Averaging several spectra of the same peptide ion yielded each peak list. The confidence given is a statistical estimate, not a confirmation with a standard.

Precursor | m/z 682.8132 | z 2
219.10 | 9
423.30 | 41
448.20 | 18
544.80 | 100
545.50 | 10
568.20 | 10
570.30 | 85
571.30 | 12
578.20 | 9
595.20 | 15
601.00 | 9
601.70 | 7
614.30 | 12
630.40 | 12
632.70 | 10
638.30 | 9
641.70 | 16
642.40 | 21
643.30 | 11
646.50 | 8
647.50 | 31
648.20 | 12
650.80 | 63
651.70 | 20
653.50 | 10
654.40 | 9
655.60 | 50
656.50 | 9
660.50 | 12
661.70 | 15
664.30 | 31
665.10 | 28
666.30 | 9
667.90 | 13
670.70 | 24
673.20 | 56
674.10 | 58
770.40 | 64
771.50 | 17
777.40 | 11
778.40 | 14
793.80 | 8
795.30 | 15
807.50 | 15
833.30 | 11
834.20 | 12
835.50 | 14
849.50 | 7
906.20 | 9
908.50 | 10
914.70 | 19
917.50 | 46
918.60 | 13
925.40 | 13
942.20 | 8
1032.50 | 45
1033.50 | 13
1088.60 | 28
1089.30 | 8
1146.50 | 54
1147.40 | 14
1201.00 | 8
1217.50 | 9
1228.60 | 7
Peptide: M(+15.99)ANDFSIFFEK [confident, 99%]
Modified residues: oxidation on M1
Formula: C63H89N13O19S
Theoretical neutral mass: 1363.6118 Da
Bonds covered: 8 of 10
Taxon: Schizosaccharomyces pombe
Order not fixed by the main ion series: S6-I7, E10-K11
Annotated peaks: 570.30 [y4], 770.40 [y6], 674.10 [precursor-H2O++], 1146.50 [y9], 917.50 [y7], 1032.50 [y8], 423.30 [y3], 664.30 [b6-H2O], 448.20 [b4], 771.50 [y6 13C], 795.30 [b7], 595.20 [b5], 1147.40 [y9 13C], 778.40 [b7-NH3], 1033.50 [y8 13C], 918.60 [y7 13C], 925.40 [b8-NH3], 571.30 [y4 13C], 777.40 [b7-H2O], 578.20 [b5-NH3], 219.10 [b2], 1217.50 [y10], 942.20 [b8], 1089.30 [b9]

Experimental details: Organism: Schizosaccharomyces pombe. Precursor fragmentation: CID. Fragment masses are of low resolution, good to about 0.5 m/z.